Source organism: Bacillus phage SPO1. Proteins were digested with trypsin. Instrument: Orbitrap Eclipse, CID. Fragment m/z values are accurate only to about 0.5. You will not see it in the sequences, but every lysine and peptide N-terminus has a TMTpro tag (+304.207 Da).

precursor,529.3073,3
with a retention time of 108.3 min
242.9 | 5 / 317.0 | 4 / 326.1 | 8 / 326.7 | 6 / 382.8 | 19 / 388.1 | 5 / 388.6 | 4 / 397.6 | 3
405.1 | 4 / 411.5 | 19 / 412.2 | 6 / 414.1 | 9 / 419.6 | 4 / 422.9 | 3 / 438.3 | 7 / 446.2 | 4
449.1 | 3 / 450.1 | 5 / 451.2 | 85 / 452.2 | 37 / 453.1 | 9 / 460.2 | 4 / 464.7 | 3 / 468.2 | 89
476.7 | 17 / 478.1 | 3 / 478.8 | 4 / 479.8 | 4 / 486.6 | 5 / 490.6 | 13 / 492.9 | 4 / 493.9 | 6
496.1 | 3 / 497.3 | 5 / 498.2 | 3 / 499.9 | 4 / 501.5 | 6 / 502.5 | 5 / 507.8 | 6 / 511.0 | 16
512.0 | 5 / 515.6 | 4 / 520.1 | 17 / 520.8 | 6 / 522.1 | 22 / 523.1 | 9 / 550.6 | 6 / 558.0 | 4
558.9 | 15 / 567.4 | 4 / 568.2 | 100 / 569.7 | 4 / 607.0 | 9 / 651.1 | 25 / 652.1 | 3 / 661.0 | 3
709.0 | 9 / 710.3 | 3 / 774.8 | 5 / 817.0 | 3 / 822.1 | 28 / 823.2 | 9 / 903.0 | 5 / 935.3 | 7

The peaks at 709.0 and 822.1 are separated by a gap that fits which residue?
The gap comes to 113.1. The residue that fits is leucine or isoleucine (L/I), residue mass 113.1.

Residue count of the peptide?
The peptide has 9 residues.

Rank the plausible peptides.
M[Oxidation]ADAILEAK, almost certain, 98%

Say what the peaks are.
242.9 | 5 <unknown> / 317.0 | 4 <unknown> / 326.1 | 8 <y3++> / 326.7 | 6 <unknown> / 382.8 | 19 <y4++> / 388.1 | 5 <unknown> / 388.6 | 4 <unknown> / 397.6 | 3 <unknown>
405.1 | 4 <unknown> / 411.5 | 19 <b5++> / 412.2 | 6 <unknown> / 414.1 | 9 <unknown> / 419.6 | 4 <unknown> / 422.9 | 3 <unknown> / 438.3 | 7 <unknown> / 446.2 | 4 <unknown>
449.1 | 3 <unknown> / 450.1 | 5 <unknown> / 451.2 | 85 <y1+> / 452.2 | 37 <unknown> / 453.1 | 9 <unknown> / 460.2 | 4 <unknown> / 464.7 | 3 <unknown> / 468.2 | 89 <b6++>
476.7 | 17 <unknown> / 478.1 | 3 <unknown> / 478.8 | 4 <unknown> / 479.8 | 4 <unknown> / 486.6 | 5 <unknown> / 490.6 | 13 <unknown> / 492.9 | 4 <unknown> / 493.9 | 6 <unknown>
496.1 | 3 <unknown> / 497.3 | 5 <unknown> / 498.2 | 3 <unknown> / 499.9 | 4 <unknown> / 501.5 | 6 <unknown> / 502.5 | 5 <unknown> / 507.8 | 6 <unknown> / 511.0 | 16 <unknown>
512.0 | 5 <unknown> / 515.6 | 4 <unknown> / 520.1 | 17 <unknown> / 520.8 | 6 <unknown> / 522.1 | 22 <y2+> / 523.1 | 9 <unknown> / 550.6 | 6 <unknown> / 558.0 | 4 <unknown>
558.9 | 15 <unknown> / 567.4 | 4 <unknown> / 568.2 | 100 <b8++ or y8++> / 569.7 | 4 <unknown> / 607.0 | 9 <unknown> / 651.1 | 25 <y3+> / 652.1 | 3 <y3+ isotope> / 661.0 | 3 <unknown>
709.0 | 9 <b4+> / 710.3 | 3 <unknown> / 774.8 | 5 <unknown> / 817.0 | 3 <unknown> / 822.1 | 28 <b5+> / 823.2 | 9 <b5+ isotope> / 903.0 | 5 <unknown> / 935.3 | 7 <b6+>

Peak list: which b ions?
b4, b5 and b6.